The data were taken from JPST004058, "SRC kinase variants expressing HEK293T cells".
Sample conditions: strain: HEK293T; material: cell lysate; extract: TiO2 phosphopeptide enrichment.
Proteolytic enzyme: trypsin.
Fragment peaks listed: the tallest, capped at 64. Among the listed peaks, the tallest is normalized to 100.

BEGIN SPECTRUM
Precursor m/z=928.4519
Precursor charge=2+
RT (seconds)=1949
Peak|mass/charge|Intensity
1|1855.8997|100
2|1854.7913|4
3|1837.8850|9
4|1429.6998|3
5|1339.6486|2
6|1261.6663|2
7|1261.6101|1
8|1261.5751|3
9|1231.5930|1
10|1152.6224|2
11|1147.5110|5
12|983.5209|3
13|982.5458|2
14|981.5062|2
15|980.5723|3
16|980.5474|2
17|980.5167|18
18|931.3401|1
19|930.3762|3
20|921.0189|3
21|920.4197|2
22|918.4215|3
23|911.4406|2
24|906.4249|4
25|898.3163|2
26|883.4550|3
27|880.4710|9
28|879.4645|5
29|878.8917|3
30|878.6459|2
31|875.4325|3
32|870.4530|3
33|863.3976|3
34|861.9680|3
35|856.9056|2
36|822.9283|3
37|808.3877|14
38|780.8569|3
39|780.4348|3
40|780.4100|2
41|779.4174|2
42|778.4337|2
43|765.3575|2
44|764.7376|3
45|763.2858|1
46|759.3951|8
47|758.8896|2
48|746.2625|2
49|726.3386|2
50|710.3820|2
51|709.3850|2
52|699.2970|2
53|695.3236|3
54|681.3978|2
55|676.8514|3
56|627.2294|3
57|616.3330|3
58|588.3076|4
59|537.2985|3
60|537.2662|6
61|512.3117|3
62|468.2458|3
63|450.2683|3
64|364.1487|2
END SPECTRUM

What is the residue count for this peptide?
It has 16 residues.

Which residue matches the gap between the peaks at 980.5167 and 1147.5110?
The peaks are 166.9943 apart, matching serine (S) with phosphorylation with residue mass 166.9984.

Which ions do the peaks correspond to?
588.3076 -> y5, 883.4550 -> y8, 980.5167 -> y9, 1147.5110 -> y10, 695.3236 -> y12^2, 709.3850 -> b6, 758.8896 -> y14-H3PO4^2, 822.9283 -> y15-H3PO4^2, 863.3976 -> y15-NH3^2, 879.4645 -> precursor-H3PO4^2, 1855.8997 -> precursor

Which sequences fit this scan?
#1 LQPQEIS(ph)PPPTANLDR	99%

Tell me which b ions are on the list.
b6.